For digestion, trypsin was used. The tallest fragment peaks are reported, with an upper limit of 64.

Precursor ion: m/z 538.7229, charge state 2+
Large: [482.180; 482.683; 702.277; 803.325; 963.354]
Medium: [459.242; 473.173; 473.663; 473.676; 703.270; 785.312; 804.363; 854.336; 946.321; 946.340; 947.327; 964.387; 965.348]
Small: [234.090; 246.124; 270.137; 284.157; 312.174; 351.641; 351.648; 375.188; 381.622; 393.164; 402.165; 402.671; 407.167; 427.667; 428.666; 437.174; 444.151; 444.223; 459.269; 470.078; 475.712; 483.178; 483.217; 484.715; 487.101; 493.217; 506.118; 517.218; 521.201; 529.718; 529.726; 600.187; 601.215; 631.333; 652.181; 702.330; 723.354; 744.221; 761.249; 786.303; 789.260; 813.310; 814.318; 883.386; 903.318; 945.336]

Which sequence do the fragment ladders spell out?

The precursor at m/z 538.7229 with charge 2+ has a neutral mass of 1075.431 Da.

Here is the y series, read from the C-terminus and starting from water plus a proton (19.018):
y2 312.174: +293.156 = a gap consistent with H + R
y3 459.242: +147.068 = F
y4 702.277: +243.035 = Y(+79.97)
y5 803.325: +101.048 = T
y6 963.354: +160.029 = C(+57.02)
What remains between the final y ion and the whole peptide (MH+)? 113.08 = L/I

So far the sequence reads LC(+57.02)TY(+79.97)F[gap 293.156], with masses in place of the unread parts. Any L could be I.

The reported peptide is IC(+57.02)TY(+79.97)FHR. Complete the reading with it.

HR accounts for the 293.156 gap (calc. 293.160).
Peptide mass: 1075.431 Da (calculated).

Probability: 99%
Fragment assignments: 246.124 (a2) | 312.174 (y2) | 351.641 (y4(2+)) | 393.164 (y5-18(2+)) | 402.165 (y5(2+)) | 459.242 (y3) | 473.173 (y6-18(2+)) | 473.663 (y6-17(2+)) | 482.180 (y6(2+)) | 482.683 (y6(2+) iso1) | 529.718 (parent-18(2+)) | 600.187 (b4-18) | 652.181 (internal C(+57.02)TY(+79.97)F) | 702.277 (y4) | 785.312 (y5-18) | 786.303 (y5-17) | 803.325 (y5) | 945.336 (y6-18) | 946.321 (y6-17) | 947.327 (y6-17 iso1) | 963.354 (y6)